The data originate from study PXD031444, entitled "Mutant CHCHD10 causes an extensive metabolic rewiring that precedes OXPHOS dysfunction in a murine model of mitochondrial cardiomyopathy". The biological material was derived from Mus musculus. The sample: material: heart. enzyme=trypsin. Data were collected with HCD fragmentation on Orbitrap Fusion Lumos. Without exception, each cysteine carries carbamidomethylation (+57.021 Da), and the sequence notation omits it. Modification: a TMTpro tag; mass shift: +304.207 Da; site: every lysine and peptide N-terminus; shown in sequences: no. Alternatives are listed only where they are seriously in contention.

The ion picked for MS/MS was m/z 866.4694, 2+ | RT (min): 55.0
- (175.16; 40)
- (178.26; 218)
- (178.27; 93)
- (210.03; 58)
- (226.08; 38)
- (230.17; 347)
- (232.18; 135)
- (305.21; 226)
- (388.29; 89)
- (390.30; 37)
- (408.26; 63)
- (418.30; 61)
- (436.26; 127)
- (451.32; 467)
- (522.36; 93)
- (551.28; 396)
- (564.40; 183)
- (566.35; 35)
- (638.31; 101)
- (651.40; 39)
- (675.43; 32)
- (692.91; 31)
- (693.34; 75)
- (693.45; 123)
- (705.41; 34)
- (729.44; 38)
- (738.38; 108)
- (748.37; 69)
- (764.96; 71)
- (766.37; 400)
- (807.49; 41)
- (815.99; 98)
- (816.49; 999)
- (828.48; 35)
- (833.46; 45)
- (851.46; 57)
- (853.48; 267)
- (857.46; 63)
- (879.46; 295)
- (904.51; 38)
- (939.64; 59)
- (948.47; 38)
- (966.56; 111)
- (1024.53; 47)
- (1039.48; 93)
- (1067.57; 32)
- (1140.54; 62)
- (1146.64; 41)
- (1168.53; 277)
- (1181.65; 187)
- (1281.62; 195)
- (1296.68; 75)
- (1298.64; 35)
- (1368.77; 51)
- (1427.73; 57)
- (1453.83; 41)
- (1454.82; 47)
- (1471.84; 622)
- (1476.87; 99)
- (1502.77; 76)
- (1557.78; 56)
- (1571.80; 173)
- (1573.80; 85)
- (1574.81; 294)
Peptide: MDSQICELK
Posterior probability: 0.99
Other candidates: -
Mods: only the fixed ones | Chemical formula: C61[13C]14H128N14[15N]4O23S2 | Mass error: +2.9 ppm | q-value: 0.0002 | Protein's organism: Mus musculus | Measured neutral mass: 1730.924 Da | Residues the ladder does not order: none
Identified fragments: 451.32: y1 +K; 564.40: y2 +L; 693.45: y3 +E; 853.48: y4 +C; 966.56: y5 +I; 1181.65: y7 +SQ; 1296.68: y8 +D; 436.26: b1 +M; 551.28: b2 +D; 638.31: b3 +S; 766.37: b4 +Q; 879.46: b5 +I; 1039.48: b6 +C; 1168.53: b7 +E; 1281.62: b8 +L; 675.43: y3-18; 748.37: b4-18; 408.26: a1; 738.38: a4; 851.46: a5; 1140.54: a7; 857.46: precursor-18^2; 305.21: tag ion